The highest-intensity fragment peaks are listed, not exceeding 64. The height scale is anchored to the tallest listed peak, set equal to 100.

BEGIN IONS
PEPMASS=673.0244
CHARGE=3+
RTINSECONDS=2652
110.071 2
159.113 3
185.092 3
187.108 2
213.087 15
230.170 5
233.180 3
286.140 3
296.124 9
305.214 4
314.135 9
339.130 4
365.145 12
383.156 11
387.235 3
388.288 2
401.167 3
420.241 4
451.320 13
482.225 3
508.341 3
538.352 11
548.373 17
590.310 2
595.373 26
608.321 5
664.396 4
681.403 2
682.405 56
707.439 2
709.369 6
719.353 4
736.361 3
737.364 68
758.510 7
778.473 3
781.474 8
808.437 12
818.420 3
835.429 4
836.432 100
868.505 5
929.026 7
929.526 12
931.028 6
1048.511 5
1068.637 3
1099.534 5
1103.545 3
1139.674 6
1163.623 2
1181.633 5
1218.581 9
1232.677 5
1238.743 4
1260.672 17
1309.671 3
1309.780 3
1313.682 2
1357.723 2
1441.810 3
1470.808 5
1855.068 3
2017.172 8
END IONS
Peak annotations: 451.320 y1 +K[+304.2071], 538.352 y2 +S, 595.373 y3 +G, 682.405 y4 +S, 781.474 y5 +V, 868.505 y6 +S, 1181.633 y9 +PDT, 420.241 b1 +[+304.2071]-D, 608.321 b3 +ST, 737.364 b4 +E, 836.432 b5 +V, 1048.511 b7 +PD, 664.396 y4-H2O, 1163.623 y9-H2O, 590.310 b3-H2O, 719.353 b4-H2O, 818.420 b5-H2O, 1218.581 b9-H2O, 709.369 a4, 808.437 a5, 159.113 internal SV-CO, 185.092 internal PD-CO, 187.108 internal SV, 213.087 internal PD, 296.124 internal PDT-H2O, 314.135 internal PDT, 401.167 internal PDTS, 305.214 intact tag
Sequences that fit:
#1 [+304.2071]-DSTEVPDTSVSGSK[+304.2071] (secure)
Molecular formula: C72[13C]14H143N17[15N]4O33
Monoisotopic mass: 2016.0508 Da
Precursor mass error: +0.3 ppm
Intensity explained: 68%
Backbone bonds with an ion: 11 of 13
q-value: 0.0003
Measured neutral mass: 2016.051 Da
Residues the ladder does not order: S2-T3, P6-D7
Probable co-eluting peptide: [+304.2071]-K[+304.2071]AMEAVAAQGK[+304.2071], 3+, precursor 672.74. Ions: 508.341 y2, 707.439 y4, 778.473 y5, 1068.637 b4, 1139.674 b5, 1238.743 b6, 1309.780 b7

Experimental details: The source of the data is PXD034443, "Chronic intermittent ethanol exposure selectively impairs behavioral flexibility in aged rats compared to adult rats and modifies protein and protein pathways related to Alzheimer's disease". The sample originates from Rattus norvegicus. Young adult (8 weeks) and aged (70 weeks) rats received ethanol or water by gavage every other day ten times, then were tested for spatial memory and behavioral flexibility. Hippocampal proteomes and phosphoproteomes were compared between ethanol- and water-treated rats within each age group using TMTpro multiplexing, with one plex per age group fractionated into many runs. The sample: material: hippocampus; time: aged (70 weeks old at start); tmt mix: ethanol gavage and water gavage rats; fraction: 13. The enzyme used for digestion was trypsin. The measurements were made on Q Exactive HF.